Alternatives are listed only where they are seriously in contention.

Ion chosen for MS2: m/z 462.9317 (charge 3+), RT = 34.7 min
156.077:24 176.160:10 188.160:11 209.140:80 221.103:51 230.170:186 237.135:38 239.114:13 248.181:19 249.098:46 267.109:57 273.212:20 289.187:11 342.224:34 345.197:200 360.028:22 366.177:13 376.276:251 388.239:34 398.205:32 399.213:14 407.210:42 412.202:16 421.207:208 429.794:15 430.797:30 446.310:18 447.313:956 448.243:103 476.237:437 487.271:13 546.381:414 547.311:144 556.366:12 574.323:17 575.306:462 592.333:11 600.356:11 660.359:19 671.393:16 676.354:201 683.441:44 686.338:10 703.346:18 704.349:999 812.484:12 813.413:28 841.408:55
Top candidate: (+229.16)-DMVEHVAK(+229.16) (prob. 99%)
Modifications: a TMT 6/10/11-plex tag on the N-terminus and a TMT 6/10/11-plex tag on K8; Molecular formula: C55[13C]8H105N13[15N]2O17S; Monoisotopic mass: 1385.7743 Da; Precursor mass error: -0.7 ppm; Source protein: LD38689p (TTLL12, Q7JVG6); Taxon: Drosophila melanogaster; Observed mass: 1385.773 Da; Residues the ladder does not order: none
Explained peaks: int(HV-28) at 209.14, intact tag at 230.17, int(HV) at 237.14, int(EH-28) at 239.11, int(EH-18) at 249.10, int(EH) at 267.11, y4(2+) at 342.22, b1 at 345.20, int(VEH) at 366.18, y1 at 376.28, b5-18(2+) at 412.20, b5(2+) at 421.21, y2 at 447.31, a2 at 448.24, b2 at 476.24, y3 at 546.38, a3 at 547.31, b3 at 575.31, a4 at 676.35, y4 at 683.44, b4-18 at 686.34, b4 at 704.35, y5 at 812.48, a5 at 813.41, b5 at 841.41

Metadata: Derived from Drosophila melanogaster. Protein cleavage by trypsin. Acquisition details: instrument Orbitrap Fusion, fragmentation HCD.